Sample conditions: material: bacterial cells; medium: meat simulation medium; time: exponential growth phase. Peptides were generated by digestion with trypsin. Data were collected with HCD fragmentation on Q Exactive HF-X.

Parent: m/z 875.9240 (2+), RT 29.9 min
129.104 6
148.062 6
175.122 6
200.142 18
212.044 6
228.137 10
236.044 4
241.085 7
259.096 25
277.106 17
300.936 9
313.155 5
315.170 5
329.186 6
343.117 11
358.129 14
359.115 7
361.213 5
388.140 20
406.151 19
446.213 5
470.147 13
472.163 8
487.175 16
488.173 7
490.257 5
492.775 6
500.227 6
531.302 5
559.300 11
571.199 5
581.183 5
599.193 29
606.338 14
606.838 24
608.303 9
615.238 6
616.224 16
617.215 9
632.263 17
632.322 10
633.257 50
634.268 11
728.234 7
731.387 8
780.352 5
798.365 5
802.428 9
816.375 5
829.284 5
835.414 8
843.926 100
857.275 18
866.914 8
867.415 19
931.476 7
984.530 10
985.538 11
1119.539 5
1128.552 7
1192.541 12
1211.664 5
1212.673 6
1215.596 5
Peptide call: KGEMINM(ox)EAVGNGQTR (fairly confident, 90%)
Mods: oxidation on M7
Elemental formula: C69H119N23O26S2
Error: +11.2 ppm
Intensity explained: 29%
Cleavages seen: 8 of 15
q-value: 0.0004
Species: Leuconostoc gelidum
Order not fixed by the main ion series: K1-E3, N6-M7, G11-T15
Ions assigned:
| m/z | ion |
|---|---|
| 175.12 | y1+ |
| 315.17 | b3+ |
| 446.21 | b4+ |
| 531.30 | a5+ |
| 559.30 | b5+ |
| 632.32 | y6+ |
| 731.39 | y7+ |
| 780.35 | b15-NH3++ |
| 802.43 | y8+ |
| 843.93 | precursor-CH4SO++ |
| 866.91 | precursor-H2O++ |
| 867.42 | precursor-NH3++ |
| 931.48 | y9+ |
| 1119.54 | b10+ |
| 1128.55 | y11-CH4SO+ |
| 1192.54 | y11+ |